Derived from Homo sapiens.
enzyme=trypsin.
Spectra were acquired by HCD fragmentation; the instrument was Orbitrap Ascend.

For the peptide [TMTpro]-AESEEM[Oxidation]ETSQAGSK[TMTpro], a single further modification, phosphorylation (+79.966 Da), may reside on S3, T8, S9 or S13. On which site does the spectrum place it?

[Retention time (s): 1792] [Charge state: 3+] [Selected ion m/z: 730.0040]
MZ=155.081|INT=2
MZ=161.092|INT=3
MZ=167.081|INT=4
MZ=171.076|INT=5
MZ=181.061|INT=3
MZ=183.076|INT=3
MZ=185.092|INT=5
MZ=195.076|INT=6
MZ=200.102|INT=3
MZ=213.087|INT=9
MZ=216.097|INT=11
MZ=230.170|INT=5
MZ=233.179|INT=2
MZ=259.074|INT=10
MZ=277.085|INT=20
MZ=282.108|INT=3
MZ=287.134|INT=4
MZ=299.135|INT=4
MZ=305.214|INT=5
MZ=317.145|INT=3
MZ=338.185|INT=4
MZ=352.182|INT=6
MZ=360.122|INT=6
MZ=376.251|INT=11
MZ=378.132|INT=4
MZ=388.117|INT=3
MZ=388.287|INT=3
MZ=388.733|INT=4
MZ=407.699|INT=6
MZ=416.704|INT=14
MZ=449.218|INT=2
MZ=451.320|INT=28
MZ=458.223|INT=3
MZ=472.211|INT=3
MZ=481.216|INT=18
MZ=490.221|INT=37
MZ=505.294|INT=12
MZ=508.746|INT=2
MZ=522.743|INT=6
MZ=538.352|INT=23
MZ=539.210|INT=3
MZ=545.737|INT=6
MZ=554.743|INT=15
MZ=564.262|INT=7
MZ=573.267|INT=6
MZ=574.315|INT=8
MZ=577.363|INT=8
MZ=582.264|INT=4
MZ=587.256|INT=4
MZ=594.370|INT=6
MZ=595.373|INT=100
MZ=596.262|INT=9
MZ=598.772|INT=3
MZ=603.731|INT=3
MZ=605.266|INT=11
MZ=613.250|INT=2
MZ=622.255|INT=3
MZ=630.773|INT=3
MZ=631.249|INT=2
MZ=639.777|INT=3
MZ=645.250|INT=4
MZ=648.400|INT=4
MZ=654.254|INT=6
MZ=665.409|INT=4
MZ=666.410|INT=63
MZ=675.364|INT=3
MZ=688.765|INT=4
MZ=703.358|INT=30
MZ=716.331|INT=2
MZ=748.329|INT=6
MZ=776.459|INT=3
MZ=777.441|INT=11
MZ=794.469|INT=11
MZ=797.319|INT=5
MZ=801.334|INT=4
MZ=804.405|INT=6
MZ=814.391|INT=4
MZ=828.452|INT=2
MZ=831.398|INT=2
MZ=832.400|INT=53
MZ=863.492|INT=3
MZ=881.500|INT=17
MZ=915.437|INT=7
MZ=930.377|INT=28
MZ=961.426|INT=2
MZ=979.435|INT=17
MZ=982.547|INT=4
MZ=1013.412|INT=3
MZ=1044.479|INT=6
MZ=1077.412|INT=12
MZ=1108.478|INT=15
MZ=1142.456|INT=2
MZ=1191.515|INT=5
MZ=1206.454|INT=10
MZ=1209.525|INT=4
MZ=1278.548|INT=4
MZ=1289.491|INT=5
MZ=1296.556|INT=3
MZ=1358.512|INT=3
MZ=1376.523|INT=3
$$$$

The site turns out to be S3: [TMTpro]-AES[Phospho]EEM[Oxidation]ETSQAGSK[TMTpro]. Evidence: b5 at 930.377, b6 at 1077.412 and b7 at 1206.454. Fits S3. Does not fit T8. Placement on S3 fits y6 at 881.500, b5 at 930.377 and b6 at 1077.412; placement on S9 does not. S3 accounts for y3 at 595.373, y4 at 666.410 and b5 at 930.377, which S13 cannot do.

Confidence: very strong
Annotation:
int(QA) 200.102
int(SQ) 216.097
int(EM[Oxidation]-18) 259.074
int(EM[Oxidation]) 277.085
int(SQA) 287.134
int(TSQ-18) 299.135
cleaved tag 305.214
int(TSQ) 317.145
int(M[Oxidation]ET-18) 360.122
b1 376.251
int(M[Oxidation]ET) 378.132
y5-18^2 388.733
y1 451.320
b2 505.294
y2 538.352
b3-98 574.315
y3-18 577.363
y3 595.373
y4-18 648.400
y4 666.410
b4-98 703.358
y5-18 776.459
y5-17 777.441
y5 794.469
b4 801.334
b5-98 832.400
y6-18 863.492
y6 881.500
b5 930.377
b6-98 979.435
y7 982.547
b6-64 1013.412
b6 1077.412
b7-98 1108.478
b7-64 1142.456
b7 1206.454
b8-98 1209.525
b8-18 1289.491
b9-98 1296.556
b9-18 1376.523